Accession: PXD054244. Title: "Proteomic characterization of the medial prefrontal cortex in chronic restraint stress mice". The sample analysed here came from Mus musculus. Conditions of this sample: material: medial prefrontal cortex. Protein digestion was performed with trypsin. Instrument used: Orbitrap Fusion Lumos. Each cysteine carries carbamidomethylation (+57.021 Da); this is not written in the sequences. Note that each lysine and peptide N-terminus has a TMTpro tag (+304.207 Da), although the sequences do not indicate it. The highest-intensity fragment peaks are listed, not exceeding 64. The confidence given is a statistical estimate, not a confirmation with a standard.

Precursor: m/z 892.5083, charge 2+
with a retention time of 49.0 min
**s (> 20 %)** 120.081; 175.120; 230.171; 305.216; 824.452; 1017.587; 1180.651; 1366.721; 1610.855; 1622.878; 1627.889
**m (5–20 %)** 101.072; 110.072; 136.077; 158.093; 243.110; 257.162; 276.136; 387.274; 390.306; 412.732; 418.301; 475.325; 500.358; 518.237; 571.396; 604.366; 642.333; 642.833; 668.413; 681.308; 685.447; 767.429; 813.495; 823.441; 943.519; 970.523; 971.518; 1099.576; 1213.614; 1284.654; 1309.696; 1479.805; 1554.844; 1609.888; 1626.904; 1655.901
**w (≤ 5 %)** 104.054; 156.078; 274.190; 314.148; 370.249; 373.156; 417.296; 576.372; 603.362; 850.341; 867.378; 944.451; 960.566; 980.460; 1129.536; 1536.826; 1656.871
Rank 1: LGEYGFQNAILVR (85%) / LGEYGFQNALIVR (15%)
These differ only by I and L, which have the same mass.
Calculated mass: 1782.9953 Da
Precursor error: +3.8 ppm
Explained intensity: 60%
Cleavages seen: 12 of 12
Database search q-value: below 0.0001
Precursor neutral mass: 1783.002 Da
Matched peaks (first sequence): 101.072 = imm. Q, 120.081 = imm. F, 136.077 = imm. Y, 158.093 = y1-NH3, 175.120 = y1, 243.110 = internal QN, 257.162 = y2-NH3, 274.190 = y2, 276.136 = internal FQ, 305.216 = intact tag, 314.148 = internal QNA, 370.249 = y3-NH3, 387.274 = y3, 390.306 = a1, 418.301 = b1, 475.325 = b2, 500.358 = y4, 571.396 = y5, 576.372 = a3, 604.366 = b3, 668.413 = y6-NH3, 685.447 = y6, 767.429 = b4, 813.495 = y7, 824.452 = b5, 943.519 = a6, 960.566 = y8, 971.518 = b6, 1017.587 = y9, 1099.576 = b7, 1180.651 = y10, 1213.614 = b8, 1284.654 = b9, 1309.696 = y11, 1366.721 = y12, 1609.888 = b12